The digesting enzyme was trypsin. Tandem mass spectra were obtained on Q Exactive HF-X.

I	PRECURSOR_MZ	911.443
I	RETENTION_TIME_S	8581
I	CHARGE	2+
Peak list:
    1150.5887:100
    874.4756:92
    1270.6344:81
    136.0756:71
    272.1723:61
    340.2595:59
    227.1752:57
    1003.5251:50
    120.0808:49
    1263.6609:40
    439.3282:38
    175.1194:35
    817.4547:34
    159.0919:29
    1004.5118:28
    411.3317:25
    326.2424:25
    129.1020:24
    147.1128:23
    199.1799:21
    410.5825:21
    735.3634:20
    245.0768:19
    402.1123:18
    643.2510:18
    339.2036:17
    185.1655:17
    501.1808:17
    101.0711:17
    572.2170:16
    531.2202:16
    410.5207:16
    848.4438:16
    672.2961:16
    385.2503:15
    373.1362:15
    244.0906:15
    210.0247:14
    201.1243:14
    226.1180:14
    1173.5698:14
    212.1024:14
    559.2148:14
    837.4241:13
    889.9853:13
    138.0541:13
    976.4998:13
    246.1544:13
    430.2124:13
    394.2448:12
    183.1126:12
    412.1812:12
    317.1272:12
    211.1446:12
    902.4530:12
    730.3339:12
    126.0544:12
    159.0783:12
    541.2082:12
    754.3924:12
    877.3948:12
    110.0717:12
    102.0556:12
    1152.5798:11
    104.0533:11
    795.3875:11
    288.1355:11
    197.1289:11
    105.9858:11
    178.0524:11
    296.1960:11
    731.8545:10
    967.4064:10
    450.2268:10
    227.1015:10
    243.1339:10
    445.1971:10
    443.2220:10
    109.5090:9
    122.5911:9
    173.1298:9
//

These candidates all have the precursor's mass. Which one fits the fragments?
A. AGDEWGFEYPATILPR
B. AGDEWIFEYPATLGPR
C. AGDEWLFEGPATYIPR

AGDEWLFEGPATYIPR (C). b and y ions matched to peaks: 7 for A, 10 for B and 12 for C.

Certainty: 99%
Annotation: 101.07 -> a2, 102.06 -> E immonium, 120.08 -> F immonium, 136.08 -> Y immonium, 159.09 -> W immonium, 175.12 -> y1, 226.12 -> int(GPA), 244.09 -> b3, 272.17 -> y2, 373.14 -> b4, 385.25 -> y3, 531.22 -> a5, 541.21 -> b5-H2O, 559.21 -> b5, 672.30 -> b6, 817.45 -> y7, 874.48 -> y8, 902.45 -> precursor-H2O^2, 1003.53 -> y9, 1150.59 -> y10, 1263.66 -> y11